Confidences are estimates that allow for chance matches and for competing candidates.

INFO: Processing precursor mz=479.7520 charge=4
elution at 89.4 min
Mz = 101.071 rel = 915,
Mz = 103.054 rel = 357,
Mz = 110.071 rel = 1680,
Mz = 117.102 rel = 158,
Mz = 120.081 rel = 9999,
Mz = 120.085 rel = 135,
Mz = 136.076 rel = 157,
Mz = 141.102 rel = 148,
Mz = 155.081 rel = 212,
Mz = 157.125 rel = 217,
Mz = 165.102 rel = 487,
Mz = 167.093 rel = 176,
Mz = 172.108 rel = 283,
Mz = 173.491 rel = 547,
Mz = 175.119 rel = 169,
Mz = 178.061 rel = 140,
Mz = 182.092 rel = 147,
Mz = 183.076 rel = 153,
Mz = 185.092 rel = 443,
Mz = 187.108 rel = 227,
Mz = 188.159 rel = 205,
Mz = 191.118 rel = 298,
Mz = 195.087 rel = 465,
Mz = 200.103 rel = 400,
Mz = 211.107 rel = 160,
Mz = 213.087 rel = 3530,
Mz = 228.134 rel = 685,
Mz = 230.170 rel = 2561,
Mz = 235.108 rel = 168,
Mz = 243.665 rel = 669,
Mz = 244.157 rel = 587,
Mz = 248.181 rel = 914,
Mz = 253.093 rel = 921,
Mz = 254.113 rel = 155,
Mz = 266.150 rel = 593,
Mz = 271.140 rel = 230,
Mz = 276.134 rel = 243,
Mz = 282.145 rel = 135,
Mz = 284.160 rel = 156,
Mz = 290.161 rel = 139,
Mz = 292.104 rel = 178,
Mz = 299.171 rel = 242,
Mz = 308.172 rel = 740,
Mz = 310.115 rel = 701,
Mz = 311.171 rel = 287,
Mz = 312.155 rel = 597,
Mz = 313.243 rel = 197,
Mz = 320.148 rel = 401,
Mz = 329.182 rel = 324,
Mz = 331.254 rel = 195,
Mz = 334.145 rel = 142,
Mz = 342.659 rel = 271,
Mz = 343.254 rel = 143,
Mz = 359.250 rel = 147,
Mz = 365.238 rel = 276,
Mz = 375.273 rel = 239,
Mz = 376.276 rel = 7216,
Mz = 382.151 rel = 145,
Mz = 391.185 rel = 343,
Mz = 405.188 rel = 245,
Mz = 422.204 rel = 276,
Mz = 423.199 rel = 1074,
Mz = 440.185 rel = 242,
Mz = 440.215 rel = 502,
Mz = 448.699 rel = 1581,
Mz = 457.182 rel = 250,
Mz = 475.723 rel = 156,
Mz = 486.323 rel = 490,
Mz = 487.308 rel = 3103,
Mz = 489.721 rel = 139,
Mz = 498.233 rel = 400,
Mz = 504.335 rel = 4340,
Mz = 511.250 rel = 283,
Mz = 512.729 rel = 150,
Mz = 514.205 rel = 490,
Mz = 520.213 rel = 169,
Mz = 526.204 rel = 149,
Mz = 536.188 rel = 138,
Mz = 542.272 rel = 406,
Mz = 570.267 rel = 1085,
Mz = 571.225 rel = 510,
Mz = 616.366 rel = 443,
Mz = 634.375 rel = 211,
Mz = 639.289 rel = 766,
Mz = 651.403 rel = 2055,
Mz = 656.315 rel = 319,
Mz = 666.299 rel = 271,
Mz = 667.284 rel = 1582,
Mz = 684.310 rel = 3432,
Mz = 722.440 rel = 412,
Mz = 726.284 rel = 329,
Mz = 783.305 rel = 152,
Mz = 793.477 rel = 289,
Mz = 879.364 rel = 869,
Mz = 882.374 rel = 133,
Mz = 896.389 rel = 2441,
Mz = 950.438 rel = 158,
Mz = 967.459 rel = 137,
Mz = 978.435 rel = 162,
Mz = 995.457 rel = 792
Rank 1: LGHDFNPDVQAAFQK[TMT6plex]
Reliability: 0.99
PTMs: a TMT 6/10/11-plex tag on K15 | Molecular formula: C84[13C]4H131N22[15N]O25 | Error: -0.1 ppm | Share of listed intensity explained: 83% | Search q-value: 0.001 | Measured neutral mass: 1914.979 Da | Residues the ladder does not order: L1-H3
Peak labels: imm(Q) (101.07); imm(H) (110.07); imm(F) (120.08); int(GH-CO) (167.09); int(QA-CO) (172.11); int(PD-CO) (185.09); int(GH) (195.09); int(QA) (200.10); int(PD) (213.09); int(VQ) (228.13); intact tag (230.17); y2-NH3++ (244.16); int(HD) (253.09); int(QAA) (271.14); int(FQ) (276.13); b3-H2O (290.16); int(VQA) (299.17); b3 (308.17); int(GHD) (310.12); int(PDV) (312.16); b6-NH3++ (334.15); b6++ (342.66); y1-NH3 (359.25); y1 (376.28); b7++ (391.19); b4-H2O (405.19); b4 (423.20); b8-NH3++ (440.19); int(PDVQ) (440.22); b8++ (448.70); int(GHDF) (457.18); y2-H2O (486.32); y2-NH3 (487.31); b9-NH3++ (489.72); b9++ (498.23); y2 (504.34); int(PDVQA) (511.25); int(HDFN) (514.21); a5 (542.27); b5 (570.27); y3-NH3 (634.38); y3 (651.40); a6 (656.32); b6-H2O (666.30); b6-NH3 (667.28); b6 (684.31); y4 (722.44); y5 (793.48); b8-NH3 (879.36); b8 (896.39); a9 (967.46); b9-NH3 (978.44); b9 (995.46)

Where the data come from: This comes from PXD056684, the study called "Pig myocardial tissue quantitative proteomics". The sample was taken from Sus scrofa domesticus. Sample conditions: strain: Large White; material: myocardial tissue. Digestion enzyme: trypsin. Run on Orbitrap Fusion, fragmented with HCD.